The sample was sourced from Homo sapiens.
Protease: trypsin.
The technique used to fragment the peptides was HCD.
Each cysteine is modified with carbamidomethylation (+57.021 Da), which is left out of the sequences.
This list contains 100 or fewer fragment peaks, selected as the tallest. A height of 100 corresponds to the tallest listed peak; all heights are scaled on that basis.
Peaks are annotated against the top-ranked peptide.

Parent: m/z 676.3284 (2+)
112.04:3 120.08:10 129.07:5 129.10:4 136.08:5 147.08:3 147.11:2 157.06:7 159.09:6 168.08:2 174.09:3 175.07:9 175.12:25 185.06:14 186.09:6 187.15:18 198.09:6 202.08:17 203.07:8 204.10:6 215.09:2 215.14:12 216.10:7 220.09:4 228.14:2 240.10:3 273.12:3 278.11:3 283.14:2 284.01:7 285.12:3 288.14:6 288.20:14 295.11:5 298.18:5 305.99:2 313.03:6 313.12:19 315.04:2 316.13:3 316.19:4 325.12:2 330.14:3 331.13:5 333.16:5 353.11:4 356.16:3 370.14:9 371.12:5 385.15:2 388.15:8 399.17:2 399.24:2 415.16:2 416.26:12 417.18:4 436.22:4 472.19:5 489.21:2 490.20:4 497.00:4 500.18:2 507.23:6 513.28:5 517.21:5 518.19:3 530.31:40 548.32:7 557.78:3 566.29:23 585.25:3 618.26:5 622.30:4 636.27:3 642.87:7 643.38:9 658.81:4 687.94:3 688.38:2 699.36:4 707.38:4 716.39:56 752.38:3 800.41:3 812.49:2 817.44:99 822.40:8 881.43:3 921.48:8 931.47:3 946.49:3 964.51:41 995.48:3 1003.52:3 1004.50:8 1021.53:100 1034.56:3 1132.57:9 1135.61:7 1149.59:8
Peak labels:
* 175.12 = y1
* 288.20 = y2
* 416.26 = y3
* 530.31 = y4
* 716.39 = y5
* 817.44 = y6
* 964.51 = y7
* 1021.53 = y8
* 1149.59 = y9
* 203.07 = b2
* 331.13 = b3
* 388.15 = b4
* 636.27 = b6
* 399.24 = y3-NH3
* 513.28 = y4-NH3
* 699.36 = y5-NH3
* 800.41 = y6-NH3
* 946.49 = y7-H2O
* 1003.52 = y8-H2O
* 1004.50 = y8-NH3
* 1132.57 = y9-NH3
* 566.29 = y9-H2O^2
* 185.06 = b2-H2O
* 313.12 = b3-H2O
* 370.14 = b4-H2O
* 371.12 = b4-NH3
* 517.21 = b5-H2O
* 518.19 = b5-NH3
* 618.26 = b6-H2O
* 175.07 = a2
* 186.09 = QG internal
* 198.09 = SQ-H2O internal
* 216.10 = SQ internal
* 273.12 = SQG internal
* 288.14 = TW internal
* 333.16 = QGF internal
* 120.08 = imm(F)
* 159.09 = imm(W)
Proposed peptides: {"N(deam)SQGFTWNQLR": "very strong"}
Modifications: deamidation on N1
Formula: C59H86N18O19
Precursor error: +7.8 ppm
Explained intensity: 69%
Bond coverage: 9 of 10
Organism: Homo sapiens